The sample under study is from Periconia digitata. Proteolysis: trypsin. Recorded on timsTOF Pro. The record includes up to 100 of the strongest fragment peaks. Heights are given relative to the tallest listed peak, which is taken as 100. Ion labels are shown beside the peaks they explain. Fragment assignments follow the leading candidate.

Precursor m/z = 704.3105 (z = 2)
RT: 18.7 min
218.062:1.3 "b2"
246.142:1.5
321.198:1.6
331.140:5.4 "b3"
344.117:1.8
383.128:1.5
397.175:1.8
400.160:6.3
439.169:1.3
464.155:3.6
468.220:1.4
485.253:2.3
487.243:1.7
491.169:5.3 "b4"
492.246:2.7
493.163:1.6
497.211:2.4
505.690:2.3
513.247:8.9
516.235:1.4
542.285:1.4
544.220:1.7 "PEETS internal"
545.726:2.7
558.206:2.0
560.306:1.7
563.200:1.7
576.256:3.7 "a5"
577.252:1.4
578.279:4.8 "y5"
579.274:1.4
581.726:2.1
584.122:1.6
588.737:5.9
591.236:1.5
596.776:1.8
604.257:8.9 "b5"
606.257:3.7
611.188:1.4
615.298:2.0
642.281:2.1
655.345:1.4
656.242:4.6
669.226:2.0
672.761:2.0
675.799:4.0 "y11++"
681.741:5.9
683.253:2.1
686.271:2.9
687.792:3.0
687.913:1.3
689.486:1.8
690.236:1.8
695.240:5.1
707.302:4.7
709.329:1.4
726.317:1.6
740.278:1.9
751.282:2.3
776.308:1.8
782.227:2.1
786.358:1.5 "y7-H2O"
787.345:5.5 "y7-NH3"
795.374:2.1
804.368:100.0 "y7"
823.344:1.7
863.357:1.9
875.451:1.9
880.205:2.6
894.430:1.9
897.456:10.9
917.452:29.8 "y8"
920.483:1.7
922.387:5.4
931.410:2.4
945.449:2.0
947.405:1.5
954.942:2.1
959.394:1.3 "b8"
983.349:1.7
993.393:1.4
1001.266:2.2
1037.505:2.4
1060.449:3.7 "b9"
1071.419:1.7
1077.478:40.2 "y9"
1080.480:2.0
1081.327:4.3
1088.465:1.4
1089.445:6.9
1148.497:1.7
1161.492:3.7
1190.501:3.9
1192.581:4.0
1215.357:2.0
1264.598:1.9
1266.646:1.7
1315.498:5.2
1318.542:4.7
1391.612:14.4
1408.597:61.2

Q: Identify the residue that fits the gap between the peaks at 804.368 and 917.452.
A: The observed gap, 113.084, agrees with the residue mass of leucine or isoleucine (L/I), 113.084.

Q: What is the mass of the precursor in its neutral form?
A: 1406.606 Da, where the mass equals 2 times (m/z − 1.00728).

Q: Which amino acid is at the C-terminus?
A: That is lysine (K).

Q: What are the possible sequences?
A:
  GC[+57.0215]IC[+57.0215]LPEETSNK, 99%